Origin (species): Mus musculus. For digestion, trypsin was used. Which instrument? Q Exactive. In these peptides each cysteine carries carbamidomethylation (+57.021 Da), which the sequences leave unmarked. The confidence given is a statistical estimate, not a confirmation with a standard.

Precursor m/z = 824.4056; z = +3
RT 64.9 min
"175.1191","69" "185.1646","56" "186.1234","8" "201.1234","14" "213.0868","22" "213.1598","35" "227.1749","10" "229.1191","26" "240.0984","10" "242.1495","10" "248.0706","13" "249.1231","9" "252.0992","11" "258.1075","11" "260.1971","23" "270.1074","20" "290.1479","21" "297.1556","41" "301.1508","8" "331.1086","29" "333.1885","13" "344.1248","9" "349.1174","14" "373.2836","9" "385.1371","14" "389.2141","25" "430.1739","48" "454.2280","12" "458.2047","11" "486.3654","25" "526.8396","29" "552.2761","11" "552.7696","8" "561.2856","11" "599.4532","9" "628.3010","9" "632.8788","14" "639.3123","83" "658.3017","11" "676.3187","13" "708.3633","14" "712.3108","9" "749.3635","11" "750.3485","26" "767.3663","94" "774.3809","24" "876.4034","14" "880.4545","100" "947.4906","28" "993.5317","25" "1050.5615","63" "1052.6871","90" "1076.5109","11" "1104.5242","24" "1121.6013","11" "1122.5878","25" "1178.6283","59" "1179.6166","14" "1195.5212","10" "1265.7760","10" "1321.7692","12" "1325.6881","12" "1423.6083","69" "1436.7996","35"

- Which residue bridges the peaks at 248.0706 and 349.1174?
  gap=101.0468; residue=threonine (T); residue mass=101.0477

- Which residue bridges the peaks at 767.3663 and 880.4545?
  Delta = 113.0882; match: leucine or isoleucine (L/I) (residue mass 113.0841).

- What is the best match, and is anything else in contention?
  1) SCTVLNVEGDAFGAGLLQSYVDR [0.99]

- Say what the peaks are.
  y1: 175.1191
y2: 290.1479
y3: 389.2141
y4: 552.2761
y5: 639.3123
y6: 767.3663
y7: 880.4545
y8: 993.5317
y9: 1050.5615
y10: 1121.6013
y11: 1178.6283
y12: 1325.6881
y20^3: 708.3633
b2: 248.0706
b3: 349.1174
b7: 774.3809
y6-H2O: 749.3635
y6-NH3: 750.3485
b3-H2O: 331.1086
b4-H2O: 430.1739
internal VL-CO: 185.1646
internal TV: 201.1234
internal VL: 213.1598
internal LL: 227.1749
internal VE: 229.1191
internal LQ: 242.1495